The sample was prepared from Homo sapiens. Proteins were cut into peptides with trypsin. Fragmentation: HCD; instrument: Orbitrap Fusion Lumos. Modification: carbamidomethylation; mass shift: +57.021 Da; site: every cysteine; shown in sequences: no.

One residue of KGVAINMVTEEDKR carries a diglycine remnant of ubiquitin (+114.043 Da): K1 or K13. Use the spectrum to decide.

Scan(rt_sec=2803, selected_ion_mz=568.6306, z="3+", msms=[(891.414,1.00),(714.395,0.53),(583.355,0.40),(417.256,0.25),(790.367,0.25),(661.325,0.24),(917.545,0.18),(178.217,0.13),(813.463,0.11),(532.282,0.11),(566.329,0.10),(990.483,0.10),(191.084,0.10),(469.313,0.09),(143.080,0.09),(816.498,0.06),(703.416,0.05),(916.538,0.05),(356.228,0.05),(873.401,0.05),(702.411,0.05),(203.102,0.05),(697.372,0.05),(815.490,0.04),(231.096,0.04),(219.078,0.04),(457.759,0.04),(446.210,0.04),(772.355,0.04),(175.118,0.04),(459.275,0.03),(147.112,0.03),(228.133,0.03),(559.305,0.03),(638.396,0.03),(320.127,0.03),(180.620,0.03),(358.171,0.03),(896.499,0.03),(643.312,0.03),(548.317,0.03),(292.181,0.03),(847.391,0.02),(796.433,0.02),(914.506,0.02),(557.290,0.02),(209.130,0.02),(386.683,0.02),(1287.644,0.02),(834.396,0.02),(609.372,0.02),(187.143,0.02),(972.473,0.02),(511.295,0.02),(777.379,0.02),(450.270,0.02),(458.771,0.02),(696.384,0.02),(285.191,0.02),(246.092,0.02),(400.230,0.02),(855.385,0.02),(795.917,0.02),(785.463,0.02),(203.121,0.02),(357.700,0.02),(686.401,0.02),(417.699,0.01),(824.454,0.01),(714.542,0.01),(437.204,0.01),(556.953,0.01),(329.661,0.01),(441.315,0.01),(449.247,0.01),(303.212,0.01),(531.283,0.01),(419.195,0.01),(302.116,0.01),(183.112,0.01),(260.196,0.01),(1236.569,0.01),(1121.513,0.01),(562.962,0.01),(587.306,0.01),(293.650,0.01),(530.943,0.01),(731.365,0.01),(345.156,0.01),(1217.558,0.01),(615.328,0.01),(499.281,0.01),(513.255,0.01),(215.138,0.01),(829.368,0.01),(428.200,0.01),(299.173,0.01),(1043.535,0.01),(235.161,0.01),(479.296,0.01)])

A fit to y2 at 417.256, b7 at 714.395 and y6 at 891.414 is obtained with K13 and not with K1. Answer: K13 (KGVAINMVTEEDK[GG]R).

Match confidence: confident, 99%
Marked peaks: 175.118 is y1; 417.256 is y2; 209.130 is y2++; 532.282 is y3; 661.325 is y4; 790.367 is y5; 891.414 is y6; 446.210 is y6++; 990.483 is y7; 1121.513 is y8; 285.191 is b3; 356.228 is b4; 469.313 is b5; 235.161 is b5++; 583.355 is b6; 292.181 is b6++; 714.395 is b7; 357.700 is b7++; 813.463 is b8; 914.506 is b9; 457.759 is b9++; 400.230 is y2-NH3; 643.312 is y4-H2O; 772.355 is y5-H2O; 386.683 is y5-H2O++; 873.401 is y6-H2O; 437.204 is y6-H2O++; 972.473 is y7-H2O; 1217.558 is y9-H2O; 566.329 is b6-NH3; 696.384 is b7-H2O; 697.372 is b7-NH3; 796.433 is b8-NH3; 896.499 is b9-H2O; 449.247 is b9-NH3++; 441.315 is a5; 686.401 is a7; 785.463 is a8; 203.102 is internal-TE-CO; 228.133 is internal-IN; 231.096 is internal-TE; 246.092 is internal-NM; 299.173 is internal-AIN; 345.156 is internal-NMV; 358.171 is internal-DK[GG]